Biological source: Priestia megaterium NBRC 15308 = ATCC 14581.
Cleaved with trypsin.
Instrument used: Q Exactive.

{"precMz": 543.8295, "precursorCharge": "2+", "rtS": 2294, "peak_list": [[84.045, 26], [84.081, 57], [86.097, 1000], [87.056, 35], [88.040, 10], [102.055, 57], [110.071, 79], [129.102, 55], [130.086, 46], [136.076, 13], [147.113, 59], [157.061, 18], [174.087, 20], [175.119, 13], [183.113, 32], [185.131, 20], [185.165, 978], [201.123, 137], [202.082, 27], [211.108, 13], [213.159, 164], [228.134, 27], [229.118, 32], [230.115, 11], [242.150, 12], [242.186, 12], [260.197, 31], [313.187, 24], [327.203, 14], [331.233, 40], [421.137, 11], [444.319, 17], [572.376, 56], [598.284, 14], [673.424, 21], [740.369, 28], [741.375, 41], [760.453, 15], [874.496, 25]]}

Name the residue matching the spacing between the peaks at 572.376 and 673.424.
Spacing 101.048 -> threonine (T), residue mass 101.048.

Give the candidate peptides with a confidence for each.
VINSTGALALK (0.99)

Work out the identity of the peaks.
147.113: y1 | 260.197: y2 | 331.233: y3 | 444.319: y4 | 572.376: y6 | 673.424: y7 | 760.453: y8 | 874.496: y9 | 213.159: b2 | 327.203: b3 | 129.102: y1-H2O | 130.086: y1-NH3 | 242.186: y2-H2O | 185.165: a2 | 174.087: NS-CO internal | 202.082: NS internal | 228.134: IN internal | 230.115: TGA internal | 242.150: GAL internal | 313.187: GALA internal | 84.081: imm. K-NH3 | 86.097: imm. L/I | 87.056: imm. N

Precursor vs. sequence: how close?
The m/z should be 543.8295 in theory, so the error is 0.0 ppm.

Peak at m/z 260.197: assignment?
The ion at m/z 260.197 is y2, corresponding to the last 2 residues (LK), charge 1+.

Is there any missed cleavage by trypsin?
There are none.